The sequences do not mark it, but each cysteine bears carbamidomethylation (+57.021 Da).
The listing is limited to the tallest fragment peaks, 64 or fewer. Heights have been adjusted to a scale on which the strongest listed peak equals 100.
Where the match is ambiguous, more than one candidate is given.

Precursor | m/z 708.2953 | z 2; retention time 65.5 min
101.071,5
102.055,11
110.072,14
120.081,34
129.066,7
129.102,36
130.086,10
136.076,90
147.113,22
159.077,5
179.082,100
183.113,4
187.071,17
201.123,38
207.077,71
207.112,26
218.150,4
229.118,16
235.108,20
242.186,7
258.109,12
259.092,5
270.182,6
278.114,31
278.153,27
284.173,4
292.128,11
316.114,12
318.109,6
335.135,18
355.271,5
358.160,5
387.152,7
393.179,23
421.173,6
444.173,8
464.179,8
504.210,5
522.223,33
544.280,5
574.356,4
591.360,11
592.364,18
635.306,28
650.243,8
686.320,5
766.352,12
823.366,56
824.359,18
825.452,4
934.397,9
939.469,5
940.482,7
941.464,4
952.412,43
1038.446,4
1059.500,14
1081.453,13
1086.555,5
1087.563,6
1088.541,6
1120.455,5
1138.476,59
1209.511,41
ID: (carb)-YAGEEGMIEDMK
Chance of being right: 0.99
Alternatives: n/a
Modified residues: carbamylation on the N-terminus
Elemental formula: C58H90N14O23S2
Theoretical neutral mass: 1414.5745 Da
Explained intensity: 72%
Backbone bonds with an ion: 11 of 11
Residues the ladder does not order: none
What each peak is:
179.08 → a1
136.08 → immonium Y
207.08 → b1
1138.48 → y10
823.37 → y7
952.41 → y8
1209.51 → y11
129.10 → y1-18
522.22 → y4
278.11 → b2
635.31 → y5
278.15 → y2
393.18 → y3
147.11 → y1
335.14 → b3
187.07 → GE internal
1081.45 → y9
258.11 → AGE internal
766.35 → y6
316.11 → GEE internal
102.06 → immonium E
130.09 → y1-17
934.40 → y8-18
650.24 → b6
464.18 → b4
129.07 → AG internal
387.15 → AGEE internal
318.11 → EGM internal
504.21 → y4-18
259.09 → EE internal
101.07 → AG-28 internal
159.08 → GE-28 internal
1120.46 → y10-18
358.16 → IED internal

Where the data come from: Material from Homo sapiens was analysed. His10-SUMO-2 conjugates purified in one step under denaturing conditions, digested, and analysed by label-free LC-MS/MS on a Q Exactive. Conditions of this sample: strain: U2OS; treatment: untreated; time: 0 h; extract: His10-SUMO-2 conjugate purification (denaturing). Protein cleavage by trypsin. For these spectra the fragmentation method was HCD.